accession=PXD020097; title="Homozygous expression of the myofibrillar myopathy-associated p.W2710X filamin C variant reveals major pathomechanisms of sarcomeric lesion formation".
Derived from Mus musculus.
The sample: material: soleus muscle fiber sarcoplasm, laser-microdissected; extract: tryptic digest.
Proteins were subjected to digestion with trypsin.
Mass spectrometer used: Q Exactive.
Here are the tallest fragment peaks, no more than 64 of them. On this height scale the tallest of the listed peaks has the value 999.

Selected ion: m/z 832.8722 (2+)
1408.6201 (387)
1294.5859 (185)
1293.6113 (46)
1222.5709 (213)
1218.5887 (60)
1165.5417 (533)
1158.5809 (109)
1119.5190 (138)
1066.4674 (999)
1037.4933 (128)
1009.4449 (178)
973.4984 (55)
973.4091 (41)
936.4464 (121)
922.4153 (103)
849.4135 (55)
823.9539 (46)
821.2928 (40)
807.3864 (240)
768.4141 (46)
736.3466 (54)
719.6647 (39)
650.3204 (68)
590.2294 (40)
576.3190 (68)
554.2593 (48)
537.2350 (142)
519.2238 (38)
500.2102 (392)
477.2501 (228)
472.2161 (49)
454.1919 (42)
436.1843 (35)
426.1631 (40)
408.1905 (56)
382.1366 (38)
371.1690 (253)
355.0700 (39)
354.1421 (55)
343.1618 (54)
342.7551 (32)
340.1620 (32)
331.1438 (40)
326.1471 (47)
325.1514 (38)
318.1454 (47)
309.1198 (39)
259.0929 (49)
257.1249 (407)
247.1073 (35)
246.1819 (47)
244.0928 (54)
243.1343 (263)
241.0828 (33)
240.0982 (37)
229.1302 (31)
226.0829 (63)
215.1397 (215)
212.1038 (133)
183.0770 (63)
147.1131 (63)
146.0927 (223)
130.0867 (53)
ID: (cam)-AQNEVGSDAC(cam)VC(cam)AVK, moderate, 65%; other, very low, 35%
Assigned peaks:
  130.0867 y1-NH3
  147.1131 y1
  226.0829 int NE-H2O
  229.1302 a2
  240.0982 b2-NH3
  244.0928 int NE
  246.1819 y2
  257.1249 b2
  325.1514 int NEV-H2O
  331.1438 int AC(cam)V
  343.1618 int NEV
  354.1421 b3-NH3
  371.1690 b3
  472.2161 a4
  477.2501 y4
  500.2102 b4
  576.3190 y5
  736.3466 y6
  807.3864 y7
  922.4153 y8
  1009.4449 y9
  1066.4674 y10
  1165.5417 y11
  1294.5859 y12
  1408.6201 y13